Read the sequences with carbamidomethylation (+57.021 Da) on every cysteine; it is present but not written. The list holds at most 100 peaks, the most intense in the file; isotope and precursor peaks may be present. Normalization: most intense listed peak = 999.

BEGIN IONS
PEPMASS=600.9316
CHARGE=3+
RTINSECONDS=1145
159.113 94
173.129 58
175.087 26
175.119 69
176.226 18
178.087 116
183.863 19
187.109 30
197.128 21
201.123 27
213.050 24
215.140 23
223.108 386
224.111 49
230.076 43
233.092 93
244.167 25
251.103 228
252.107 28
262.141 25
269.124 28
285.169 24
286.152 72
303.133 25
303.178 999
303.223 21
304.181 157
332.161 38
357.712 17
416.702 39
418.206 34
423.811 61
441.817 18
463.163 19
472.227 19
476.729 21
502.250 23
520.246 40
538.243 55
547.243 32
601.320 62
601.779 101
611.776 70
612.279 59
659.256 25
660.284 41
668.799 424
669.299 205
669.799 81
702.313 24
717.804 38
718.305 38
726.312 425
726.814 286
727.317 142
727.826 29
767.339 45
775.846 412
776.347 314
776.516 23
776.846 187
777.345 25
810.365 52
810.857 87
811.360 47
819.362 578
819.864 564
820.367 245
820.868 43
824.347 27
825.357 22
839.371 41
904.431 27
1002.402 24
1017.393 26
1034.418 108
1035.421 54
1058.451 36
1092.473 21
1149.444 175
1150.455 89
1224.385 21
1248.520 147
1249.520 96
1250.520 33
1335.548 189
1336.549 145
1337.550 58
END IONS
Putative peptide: YSVDNFNEREEDQR
Posterior probability: 0.99
Alternative assignments: nothing close
Modified residues: none
Theoretical neutral mass: 1799.7711 Da
Error: +1.1 ppm
Bonds covered: 10 of 13
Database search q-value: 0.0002
Matched peaks: 303.178 (y2); 819.362 (y13^2); 819.864 (y13^2 isotope); 726.312 (b6); 668.799 (y10^2); 775.846 (y12^2); 223.108 (a2); 776.347 (y12^2 isotope); 820.367 (y13^2 2nd isotope); 251.103 (b2); 669.299 (y10^2 isotope); 776.846 (y12^2 2nd isotope); 304.181 (y2 isotope); 727.317 (b6 isotope); 159.113 (SV-CO internal); 233.092 (b2-H2O); 669.799 (y10^2 2nd isotope); 286.152 (y2-NH3); 611.776 (y9^2); 175.119 (y1); 612.279 (y9^2 isotope); 538.243 (y8^2); 810.365 (y13-H2O^2); 224.111 (a2 isotope); 767.339 (y12-NH3^2); 230.076 (DN internal); 820.868 (y13^2 3rd isotope); 660.284 (y10-NH3^2); 416.702 (y6^2); 718.305 (y11-NH3^2 isotope); 332.161 (b3-H2O); 717.804 (y11-NH3^2); 1058.451 (y8-NH3); 418.206 (y3); 547.243 (y4); 187.109 (SV internal); 252.107 (b2 isotope); 777.345 (y12^2 3rd isotope); 285.169 (y2-H2O)

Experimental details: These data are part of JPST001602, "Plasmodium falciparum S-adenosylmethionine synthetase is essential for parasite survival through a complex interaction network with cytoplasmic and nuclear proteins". Sample conditions: organism: Plasmodium falciparum; strain: NF54; extract: streptavidin pull-down of biotinylated proteins; method: nanoLC-MS/MS Orbitrap Exploris 480 DDA positive mode. Cleavage enzyme: trypsin. Precursor fragmentation: HCD.